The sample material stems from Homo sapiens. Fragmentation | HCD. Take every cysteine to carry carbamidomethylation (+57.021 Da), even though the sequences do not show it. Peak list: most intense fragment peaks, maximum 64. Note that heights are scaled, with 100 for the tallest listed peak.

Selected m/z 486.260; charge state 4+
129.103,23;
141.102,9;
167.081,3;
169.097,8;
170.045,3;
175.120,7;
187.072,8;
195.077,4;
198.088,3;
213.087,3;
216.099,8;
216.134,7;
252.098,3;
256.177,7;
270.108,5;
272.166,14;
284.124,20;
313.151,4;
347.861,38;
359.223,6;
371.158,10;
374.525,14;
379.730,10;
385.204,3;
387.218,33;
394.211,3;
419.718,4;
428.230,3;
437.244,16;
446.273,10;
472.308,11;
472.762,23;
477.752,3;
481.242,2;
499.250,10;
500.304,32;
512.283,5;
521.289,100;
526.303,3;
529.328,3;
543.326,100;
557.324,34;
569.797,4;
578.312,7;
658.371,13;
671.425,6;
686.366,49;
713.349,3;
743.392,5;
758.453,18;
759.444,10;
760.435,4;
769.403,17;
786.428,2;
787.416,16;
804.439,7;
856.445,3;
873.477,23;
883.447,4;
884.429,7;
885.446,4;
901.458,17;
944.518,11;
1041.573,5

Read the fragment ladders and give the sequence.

The precursor is at m/z 486.260, its charge is 4+, and its neutral mass is 1941.011 Da.

For the y series, read from the C-terminus and start from water plus a proton (19.018):
y1 175.120: +156.102 = R
y? 446.273: +271.153 = an unassigned stretch
y? 543.326: +97.053 = P
y? 671.425: +128.099 = K
y? 758.453: +87.028 = S
y? 873.477: +115.024 = D
y? 944.518: +71.041 = A
y? 1041.573: +97.055 = P
MH+ exceeds the last y ion by 900.45, corresponding to an unassigned stretch

b series | from N-terminus | start H+ (1.007):
b2 256.177: +255.170 = a gap (could be R + V, in either order)
b3 387.218: +131.041 = M
b4 500.304: +113.086 = L/I
b5 557.324: +57.020 = G
b6 686.366: +129.042 = E
b7 787.416: +101.050 = T
b8 901.458: +114.042 = N

The steps fix [255.170 Da]MLGETNPADSKP[271.153 Da]R, where a mass stands for residues that they leave open. L stands for leucine or isoleucine, which have the same mass.

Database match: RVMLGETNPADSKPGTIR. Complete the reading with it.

The gap of 255.170 is RV, calculated 255.170.
The gap of 271.153 is GTI, calculated 271.153.
Peptide mass: 1941.010 Da (calculated).

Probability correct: 99%
Assigned peaks:
141.102	int(PA-CO)
169.097	int(PA)
175.120	y1
187.072	int(GE)
198.088	int(TN-H2O)
216.099	int(TN)
216.134	int(SK)
256.177	b2
272.166	y5(2+)
284.124	int(PAD)
313.151	int(TNP)
347.861	y10(3+)
359.223	a3
371.158	int(PADS)
379.730	y7(2+)
385.204	b7-H2O(2+)
387.218	b3
394.211	b7(2+)
437.244	y8(2+)
446.273	y4
472.308	a4
472.762	y9(2+)
499.250	int(PADSK)
500.304	b4
512.283	y10-H2O(2+)
521.289	y10(2+)
526.303	y5-NH3
529.328	a5
543.326	y5
557.324	b5
569.797	y11-NH3(2+)
578.312	y11(2+)
658.371	a6
671.425	y6
686.366	b6
713.349	y14-NH3(2+)
758.453	y7
769.403	b7-H2O
787.416	b7
856.445	y8-NH3
873.477	y8
883.447	b8-H2O
884.429	b8-NH3
901.458	b8
944.518	y9
1041.573	y10